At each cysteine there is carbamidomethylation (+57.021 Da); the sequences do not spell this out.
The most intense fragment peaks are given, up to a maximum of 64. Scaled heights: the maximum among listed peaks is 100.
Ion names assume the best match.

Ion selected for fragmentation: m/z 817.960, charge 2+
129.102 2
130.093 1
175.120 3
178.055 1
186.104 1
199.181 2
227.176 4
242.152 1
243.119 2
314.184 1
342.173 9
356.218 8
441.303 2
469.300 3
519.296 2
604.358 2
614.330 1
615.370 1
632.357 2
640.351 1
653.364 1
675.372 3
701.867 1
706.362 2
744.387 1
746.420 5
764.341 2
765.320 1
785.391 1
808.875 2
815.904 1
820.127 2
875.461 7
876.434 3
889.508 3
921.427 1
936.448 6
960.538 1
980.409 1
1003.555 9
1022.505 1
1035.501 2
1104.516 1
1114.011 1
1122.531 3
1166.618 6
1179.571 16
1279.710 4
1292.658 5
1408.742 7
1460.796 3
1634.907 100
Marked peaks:
175.120	y1+ +R
675.372	y6+
746.420	y7+ +A
875.461	y8+ +E
1003.555	y9+ +K
1166.618	y10+ +Y
1279.710	y11+ +L
640.351	y11++
1408.742	y12+ +E
227.176	b2+ +LI
356.218	b3+ +E
469.300	b4+ +L
632.357	b5+ +Y
889.508	b7+ +KE
960.538	b8+ +A
1460.796	b13+
199.181	a2+
1634.907	p+
242.152	internal AGI
Plausible peptides:
- LIELYKEAGISKDR [almost certain]
Modified residues: none; Chemical formula: C73H123N19O23; Calculated mass: 1633.9039 Da; Intensity explained: 68%; Cleavages seen: 8 of 13; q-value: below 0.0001; Species: Homo sapiens; Neutral mass: 1633.905 Da; Order taken from the database: G9-D13

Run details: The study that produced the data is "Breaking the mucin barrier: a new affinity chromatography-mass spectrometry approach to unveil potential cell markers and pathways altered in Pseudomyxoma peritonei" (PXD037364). Organisms in this study: Homo sapiens and Trypanosoma cruzi cruzi. Digestion protease: trypsin. What were the spectra measured on? TripleTOF 6600.